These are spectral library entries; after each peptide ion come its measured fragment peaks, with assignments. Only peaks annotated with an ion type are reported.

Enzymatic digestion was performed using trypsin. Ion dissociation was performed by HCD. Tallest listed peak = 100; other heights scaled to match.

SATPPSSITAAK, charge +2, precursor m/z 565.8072
129.102: 30.1 (y1-H2O)
130.086: 10.3 (y1-NH3)
131.081: 10.4 (a2)
147.112: 24.8 (y1)
155.081: 6.5 (int AT-H2O)
159.076: 25.2 (b2)
171.113: 9.4 (int TP-CO)
173.092: 18.4 (int AT)
175.072: 5.3 (int SS)
181.097: 11.1 (int TP-H2O)
197.128: 10.7 (int IT-H2O)
199.107: 7.4 (int TP)
215.138: 6.4 (int IT)
218.151: 5.1 (y2)
260.123: 10.9 (b3)
387.721: 17.7 (y8²⁺)
436.247: 100.0 (y9²⁺)
477.766: 15.2 (y10-H2O²⁺)
486.767: 4.9 (y10²⁺)
677.381: 9.3 (y7)
774.435: 55.7 (y8)
871.490: 42.4 (y9)
Posterior probability: 99%

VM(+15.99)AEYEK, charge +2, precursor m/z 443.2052
102.055: 9.9 (E immonium)
129.102: 89.8 (y1-H2O)
130.086: 54.8 (y1-NH3)
136.076: 57.6 (Y immonium)
147.113: 68.4 (y1)
183.113: 14.8 (b2-CH4SO)
247.110: 25.7 (b2)
258.145: 20.7 (y2-H2O)
276.156: 13.8 (y2)
348.124: 14.2 (int M(+15.99)AE)
361.670: 27.2 (y6-CH4SO²⁺)
364.149: 11.4 (int AEY)
383.193: 6.4 (b4-CH4SO)
393.669: 8.7 (y6²⁺)
411.206: 39.7 (prec-CH4SO²⁺)
439.218: 33.7 (y3)
550.251: 6.9 (y4-H2O)
568.262: 15.6 (y4)
639.298: 100.0 (y5)
675.297: 7.6 (b6-CH4SO)
722.335: 45.6 (y6-CH4SO)
786.333: 64.6 (y6)
Posterior probability: 99%